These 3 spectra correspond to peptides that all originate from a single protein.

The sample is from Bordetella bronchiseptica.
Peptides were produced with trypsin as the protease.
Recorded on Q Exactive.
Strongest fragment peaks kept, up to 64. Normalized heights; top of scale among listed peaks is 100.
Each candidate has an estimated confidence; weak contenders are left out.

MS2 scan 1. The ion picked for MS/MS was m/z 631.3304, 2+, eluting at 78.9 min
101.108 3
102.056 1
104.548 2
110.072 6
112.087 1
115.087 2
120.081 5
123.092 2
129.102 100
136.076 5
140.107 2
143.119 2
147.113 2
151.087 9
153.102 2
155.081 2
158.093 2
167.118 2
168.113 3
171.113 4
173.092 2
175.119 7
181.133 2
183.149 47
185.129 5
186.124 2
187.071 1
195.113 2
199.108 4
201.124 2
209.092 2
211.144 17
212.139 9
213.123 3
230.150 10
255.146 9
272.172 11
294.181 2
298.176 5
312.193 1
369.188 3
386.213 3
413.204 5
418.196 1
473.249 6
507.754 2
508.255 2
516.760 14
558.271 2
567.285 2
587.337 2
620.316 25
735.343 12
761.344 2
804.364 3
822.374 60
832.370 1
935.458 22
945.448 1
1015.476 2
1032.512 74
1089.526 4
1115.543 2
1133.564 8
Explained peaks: 101.108 a1; 112.087 R-NH3 immonium; 120.081 F immonium; 158.093 y1-NH3; 171.113 int(TP-CO); 175.119 y1; 183.149 int(PL-CO); 199.108 int(TP); 201.124 int(LS); 211.144 int(PL); 212.139 b2-H2O; 213.123 b2-NH3; 230.150 b2; 255.146 y2-NH3; 272.172 y2; 294.181 int(TPL-H2O); 298.176 int(PLS); 312.193 int(TPL); 369.188 y3-NH3; 386.213 y3; 413.204 int(PLSD); 473.249 y4; 507.754 y9-H2O 2+; 508.255 y9-H2O 2+ M+1; 516.760 y9 2+; 567.285 y10 2+; 620.316 y5; 735.343 y6; 804.364 y7-H2O; 822.374 y7; 935.458 y8; 1015.476 y9-NH3; 1032.512 y9; 1115.543 y10-H2O; 1133.564 y10
Proposed peptides:
1. KTPLSDFSNPR - secure

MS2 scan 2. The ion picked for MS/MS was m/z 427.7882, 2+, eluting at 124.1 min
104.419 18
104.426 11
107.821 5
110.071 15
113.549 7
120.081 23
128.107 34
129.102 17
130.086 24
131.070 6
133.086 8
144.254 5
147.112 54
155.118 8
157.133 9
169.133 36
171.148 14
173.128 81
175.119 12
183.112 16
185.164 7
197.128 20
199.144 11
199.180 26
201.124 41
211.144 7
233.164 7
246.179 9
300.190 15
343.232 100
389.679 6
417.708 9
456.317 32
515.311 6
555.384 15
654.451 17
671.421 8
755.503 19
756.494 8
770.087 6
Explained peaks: 129.102 y1-H2O; 130.086 y1-NH3; 147.112 y1; 169.133 int(PV-CO); 171.148 int(VV-CO); 173.128 a2; 183.112 b2-H2O; 197.128 int(PV); 199.144 int(VV); 201.124 b2; 211.144 int(LP); 246.179 y2; 300.190 b3; 343.232 y3; 456.317 y4; 555.384 y5; 654.451 y6; 755.503 y7
Proposed peptides:
1. VTVVLPVK - secure

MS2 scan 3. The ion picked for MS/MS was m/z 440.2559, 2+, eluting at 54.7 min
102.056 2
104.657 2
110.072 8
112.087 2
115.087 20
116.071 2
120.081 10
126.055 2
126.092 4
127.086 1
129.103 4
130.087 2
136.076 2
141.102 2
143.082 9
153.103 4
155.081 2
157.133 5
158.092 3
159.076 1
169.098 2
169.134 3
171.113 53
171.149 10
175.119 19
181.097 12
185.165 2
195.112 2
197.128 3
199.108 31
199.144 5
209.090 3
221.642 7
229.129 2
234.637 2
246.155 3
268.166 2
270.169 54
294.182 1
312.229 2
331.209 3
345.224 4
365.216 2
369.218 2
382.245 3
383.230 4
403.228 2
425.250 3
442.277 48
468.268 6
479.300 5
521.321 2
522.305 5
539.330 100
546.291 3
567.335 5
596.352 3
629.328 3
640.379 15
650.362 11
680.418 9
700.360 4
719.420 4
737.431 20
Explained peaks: 112.087 R-NH3 immonium; 115.087 a2; 141.102 int(AP-CO); 143.082 b2; 158.092 y1-NH3; 169.098 int(AP); 169.134 int(PV-CO); 171.113 int(VA); 175.119 y1; 181.097 int(PT-H2O); 195.112 int(PP); 197.128 int(PV); 199.108 int(PT); 221.642 y4 2+; 229.129 y2-NH3; 246.155 y2; 268.166 int(PVA); 270.169 y5 2+; 294.182 int(PPV); 345.224 y3; 365.216 int(PPVA); 369.218 y7 2+; 425.250 y4-NH3; 442.277 y4; 522.305 y5-NH3; 539.330 y5; 640.379 y6; 719.420 y7-H2O; 737.431 y7
Proposed peptides:
1. AAPTPPVAR - secure

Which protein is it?
DNA gyrase subunit A (gyrA, A0ABR4RD27).

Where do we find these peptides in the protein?
AAPTPPVAR (399-407), VTVVLPVK (642-649), KTPLSDFSNPR (668-678).

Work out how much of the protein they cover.
Coverage 3% (28/897 residues).